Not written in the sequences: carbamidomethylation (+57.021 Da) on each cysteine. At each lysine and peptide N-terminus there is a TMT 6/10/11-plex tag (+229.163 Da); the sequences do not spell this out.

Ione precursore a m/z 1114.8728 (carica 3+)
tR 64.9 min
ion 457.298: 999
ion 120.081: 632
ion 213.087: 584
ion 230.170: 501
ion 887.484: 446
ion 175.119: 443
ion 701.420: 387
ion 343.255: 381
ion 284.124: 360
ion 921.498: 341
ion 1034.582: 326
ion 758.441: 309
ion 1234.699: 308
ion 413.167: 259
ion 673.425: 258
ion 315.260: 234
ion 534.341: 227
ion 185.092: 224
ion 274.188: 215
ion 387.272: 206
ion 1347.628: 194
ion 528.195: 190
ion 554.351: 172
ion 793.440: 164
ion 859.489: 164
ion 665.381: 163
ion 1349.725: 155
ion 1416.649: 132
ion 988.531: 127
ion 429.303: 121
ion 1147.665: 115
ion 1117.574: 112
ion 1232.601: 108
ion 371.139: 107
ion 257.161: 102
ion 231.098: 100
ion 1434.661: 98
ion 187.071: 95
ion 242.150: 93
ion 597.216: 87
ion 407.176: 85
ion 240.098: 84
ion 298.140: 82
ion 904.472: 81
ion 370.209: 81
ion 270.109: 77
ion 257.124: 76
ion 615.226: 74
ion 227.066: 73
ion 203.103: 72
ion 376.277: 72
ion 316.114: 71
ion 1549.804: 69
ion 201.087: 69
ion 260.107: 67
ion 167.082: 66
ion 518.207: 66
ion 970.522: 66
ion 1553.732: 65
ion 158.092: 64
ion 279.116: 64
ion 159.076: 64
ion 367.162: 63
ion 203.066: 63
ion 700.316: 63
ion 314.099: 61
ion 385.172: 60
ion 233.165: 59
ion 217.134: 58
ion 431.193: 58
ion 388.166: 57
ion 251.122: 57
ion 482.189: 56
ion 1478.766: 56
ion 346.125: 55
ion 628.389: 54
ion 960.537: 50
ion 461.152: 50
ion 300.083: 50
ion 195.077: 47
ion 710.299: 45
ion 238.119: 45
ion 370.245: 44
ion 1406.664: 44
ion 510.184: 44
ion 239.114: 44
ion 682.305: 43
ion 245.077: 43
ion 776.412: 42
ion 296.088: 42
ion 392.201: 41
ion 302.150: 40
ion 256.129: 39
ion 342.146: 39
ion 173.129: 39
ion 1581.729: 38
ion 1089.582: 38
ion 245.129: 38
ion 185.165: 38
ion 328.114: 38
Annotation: Imm-F = 120.081 | y1-NH3 = 158.092 | internal GE-CO = 159.076 | y1 = 175.119 | internal PD-CO = 185.092 | internal GE = 187.071 | internal AE = 201.087 | internal DS = 203.066 | internal ET-CO = 203.103 | internal PD = 213.087 | internal PF-CO = 217.134 | internal ED-H2O = 227.066 | intact tag = 230.170 | internal ET = 231.098 | internal LQ = 242.150 | internal ED = 245.077 | internal PF = 245.129 | internal MF-CO = 251.122 | internal QQ = 257.124 | y2-NH3 = 257.161 | internal QM = 260.107 | y2 = 274.188 | internal MF = 279.116 | internal PDA = 284.124 | internal PFG = 302.150 | a1 = 315.260 | internal DAE = 316.114 | internal TED-H2O = 328.114 | b1 = 343.255 | internal TED = 346.125 | internal LQQ = 370.209 | y3-NH3 = 370.245 | y3 = 387.272 | internal QQM = 388.166 | internal MFI = 392.201 | internal QMF = 407.176 | internal PDAE = 413.167 | a2 = 429.303 | internal PFGE = 431.193 | b2 = 457.298 | internal TEDD = 461.152 | internal PDAED = 528.195 | y4 = 534.341 | b3 = 554.351 | internal PDAEDS = 615.226 | y5 = 665.381 | a4 = 673.425 | b4 = 701.420 | b5 = 758.441 | y6-NH3 = 776.412 | y6 = 793.440 | a6 = 859.489 | b6 = 887.484 | y7-NH3 = 904.472 | y7 = 921.498 | a7 = 960.537 | b7-H2O = 970.522 | b7 = 988.531 | y8 = 1034.582 | a8 = 1089.582 | b8 = 1117.574 | y9 = 1147.665 | b9 = 1232.601 | y10 = 1234.699 | b10 = 1347.628 | y11 = 1349.725 | a11 = 1406.664 | b11-H2O = 1416.649 | b11 = 1434.661 | y12 = 1478.766 | y13 = 1549.804 | a12 = 1553.732 | b12 = 1581.729
Peptide: INPFGETEDDSFPDAEDSLLQQMFIVR [99%]
Intensity explained: 89%
Protein: DCC-interacting protein 13-beta (Appl2, B4F779)
Protein's organism: Rattus norvegicus
Measured neutral mass: 3341.597 Da

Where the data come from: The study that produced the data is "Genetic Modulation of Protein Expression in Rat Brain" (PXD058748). The sample was prepared from Rattus norvegicus. Experimental condition: material: whole brain. Proteins were cut into peptides with trypsin. The peptide ions were fragmented by HCD; the mass spectrometer was Orbitrap Fusion.